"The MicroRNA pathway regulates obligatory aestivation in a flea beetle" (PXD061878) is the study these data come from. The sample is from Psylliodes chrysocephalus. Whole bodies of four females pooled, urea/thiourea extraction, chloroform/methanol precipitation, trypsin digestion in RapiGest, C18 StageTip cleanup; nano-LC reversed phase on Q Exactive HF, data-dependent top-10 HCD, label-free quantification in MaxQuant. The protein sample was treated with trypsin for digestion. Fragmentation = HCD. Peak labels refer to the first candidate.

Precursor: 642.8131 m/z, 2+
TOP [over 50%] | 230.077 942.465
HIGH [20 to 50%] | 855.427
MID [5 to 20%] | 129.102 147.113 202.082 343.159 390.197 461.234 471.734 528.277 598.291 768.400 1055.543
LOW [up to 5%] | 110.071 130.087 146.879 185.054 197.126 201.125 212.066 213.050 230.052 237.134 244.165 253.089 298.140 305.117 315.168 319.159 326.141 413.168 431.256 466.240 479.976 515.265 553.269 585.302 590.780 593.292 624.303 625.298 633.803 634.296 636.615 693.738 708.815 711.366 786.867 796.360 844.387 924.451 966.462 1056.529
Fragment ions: 147.113 [y1 +K], 319.159 [y3 +GD], 390.197 [y4 +A], 461.234 [y5 +A], 598.291 [y6 +H], 711.366 [y7 +L], 768.400 [y8 +G], 855.427 [y9 +S], 942.465 [y10 +S], 471.734 [y10^2+], 1055.543 [y11 +I], 528.277 [y11^2+], 585.302 [y12^2+ +N], 230.077 [b2 +DN], 343.159 [b3 +I], 966.462 [b10], 129.102 [y1-H2O], 130.087 [y1-NH3], 924.451 [y10-H2O], 212.066 [b2-H2O], 213.050 [b2-NH3], 413.168 [b4-NH3], 202.082 [a2], 315.168 [a3], 633.803 [prec-H2O^2+], 634.296 [prec-NH3^2+], 201.125 [int. IS], 110.071 [immonium H]
Matches:
* DNISSGLHAAGDK - very strong, 99%
Molecular formula: C52H85N17O21
Theoretical neutral mass: 1283.6106 Da
Explained intensity: 83%
Cleavages seen: 11 of 12
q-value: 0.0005
Neutral mass: 1283.612 Da